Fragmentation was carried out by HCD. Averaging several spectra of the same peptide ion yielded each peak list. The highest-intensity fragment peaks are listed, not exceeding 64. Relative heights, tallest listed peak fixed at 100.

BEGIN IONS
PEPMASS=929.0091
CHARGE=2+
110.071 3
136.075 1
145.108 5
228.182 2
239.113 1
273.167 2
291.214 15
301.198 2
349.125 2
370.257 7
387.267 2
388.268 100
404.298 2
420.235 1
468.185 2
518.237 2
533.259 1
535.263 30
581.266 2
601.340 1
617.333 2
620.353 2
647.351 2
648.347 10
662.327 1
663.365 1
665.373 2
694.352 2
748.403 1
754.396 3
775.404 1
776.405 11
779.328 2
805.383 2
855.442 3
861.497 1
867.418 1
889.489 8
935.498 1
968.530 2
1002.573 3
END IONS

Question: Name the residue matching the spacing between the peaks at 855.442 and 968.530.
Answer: Gap of 113.088 observed, consistent with residue mass 113.084 for leucine or isoleucine (L/I).

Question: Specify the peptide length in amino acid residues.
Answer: 13 residues in total.

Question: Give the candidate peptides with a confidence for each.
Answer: [+144.1021]-QFDIQLLTHNDPK[+144.1021]
ID confidence: almost certain

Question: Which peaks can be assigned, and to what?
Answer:
291.214 y1
388.268 y2
617.333 y4
754.396 y5
855.442 y6
968.530 y7
273.167 b1
420.235 b2
535.263 b3
648.347 b4
776.405 b5
889.489 b6
1002.573 b7
370.257 y2-H2O
518.237 b3-NH3
620.353 a4
748.403 a5
861.497 a6
239.113 int TH
468.185 int THND
110.071 imm. H
145.108 whole tag

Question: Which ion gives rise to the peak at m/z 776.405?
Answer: m/z 776.405 is due to b5, that is, the first 5 residues (QFDIQ), charge 1+.